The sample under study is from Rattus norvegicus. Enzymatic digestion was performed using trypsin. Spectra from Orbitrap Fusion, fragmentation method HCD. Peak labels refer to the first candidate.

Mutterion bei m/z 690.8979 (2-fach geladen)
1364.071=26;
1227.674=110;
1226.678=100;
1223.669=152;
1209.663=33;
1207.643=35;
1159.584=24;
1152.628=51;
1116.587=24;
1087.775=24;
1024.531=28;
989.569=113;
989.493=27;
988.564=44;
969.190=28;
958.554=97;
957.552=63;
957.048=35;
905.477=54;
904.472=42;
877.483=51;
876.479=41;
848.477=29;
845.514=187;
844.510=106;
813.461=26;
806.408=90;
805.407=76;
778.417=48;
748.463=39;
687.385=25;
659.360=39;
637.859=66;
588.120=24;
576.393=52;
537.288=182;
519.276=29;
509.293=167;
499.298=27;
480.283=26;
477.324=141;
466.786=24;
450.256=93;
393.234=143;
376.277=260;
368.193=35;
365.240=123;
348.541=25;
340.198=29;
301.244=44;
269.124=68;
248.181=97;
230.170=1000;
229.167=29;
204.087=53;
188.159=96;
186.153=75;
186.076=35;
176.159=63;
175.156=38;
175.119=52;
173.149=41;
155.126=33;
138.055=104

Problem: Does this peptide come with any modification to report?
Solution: Yes. Present: a TMT 6/10/11-plex tag on the N-terminus and a TMT 6/10/11-plex tag on K9.

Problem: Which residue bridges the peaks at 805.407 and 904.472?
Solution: Measured gap 99.065 versus residue mass 99.068: a match to valine (V).

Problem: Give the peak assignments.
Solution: 230.170 is whole tag | 269.124 is internal PGN | 365.240 is a1 | 368.193 is internal PGNV | 376.277 is y1 | 393.234 is b1 | 450.256 is b2 | 477.324 is y2 | 509.293 is a3 | 519.276 is b3-H2O | 537.288 is b3 | 576.393 is y3 | 805.407 is b6 | 844.510 is y6 | 876.479 is a7 | 904.472 is b7 | 988.564 is y8

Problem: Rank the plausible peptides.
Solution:
1) [TMT6plex]-YGSPGNVTK[TMT6plex]	high, 99%

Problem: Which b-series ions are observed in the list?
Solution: b1, b2, b3, b6 and b7.

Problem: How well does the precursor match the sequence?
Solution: The error is -0.2 ppm, given a calculated m/z of 690.8980.

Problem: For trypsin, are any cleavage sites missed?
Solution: No, none.

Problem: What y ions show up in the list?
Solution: y1, y2, y3, y6 and y8.